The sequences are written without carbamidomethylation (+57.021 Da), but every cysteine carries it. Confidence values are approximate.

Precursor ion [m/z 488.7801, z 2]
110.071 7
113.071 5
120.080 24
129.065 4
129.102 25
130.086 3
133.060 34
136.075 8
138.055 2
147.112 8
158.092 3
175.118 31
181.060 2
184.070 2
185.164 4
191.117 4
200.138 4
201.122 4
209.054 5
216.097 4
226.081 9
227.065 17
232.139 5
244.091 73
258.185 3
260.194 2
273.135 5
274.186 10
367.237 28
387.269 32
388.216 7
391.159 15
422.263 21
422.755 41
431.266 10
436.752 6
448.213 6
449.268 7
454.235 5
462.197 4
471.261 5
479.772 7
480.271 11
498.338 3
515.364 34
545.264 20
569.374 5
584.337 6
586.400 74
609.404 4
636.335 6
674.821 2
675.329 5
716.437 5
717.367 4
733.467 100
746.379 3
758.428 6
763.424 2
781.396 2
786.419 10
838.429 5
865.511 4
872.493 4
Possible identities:
  DQFAKLVR	0.99
Modified residues: none; Formula: C44H73N13O12; Monoisotopic mass: 975.5502 Da; Share of listed intensity explained: 67%; Bond coverage: 7 of 7; Protein: Flotillin-2 (FLOT2, Q14254); Residues: 128-135; Measured neutral mass: 975.546 Da; Order not shown by the fragments: none
Annotation: 120.080 imm. F; 158.092 y1-NH3; 175.118 y1; 200.138 internal AK; 216.097 a2; 226.081 b2-H2O; 227.065 b2-NH3; 244.091 b2; 258.185 y4^2; 274.186 y2; 367.237 y6^2; 387.269 y3; 391.159 b3; 422.755 y7-NH3^2; 431.266 y7^2; 462.197 b4; 479.772 prec-H2O^2; 480.271 prec-NH3^2; 498.338 y4-NH3; 515.364 y4; 569.374 y5-NH3; 586.400 y5; 716.437 y6-NH3; 733.467 y6

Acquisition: In terms of species, the sample is from Homo sapiens. Digestion enzyme: trypsin. The technique used to fragment the peptides was HCD.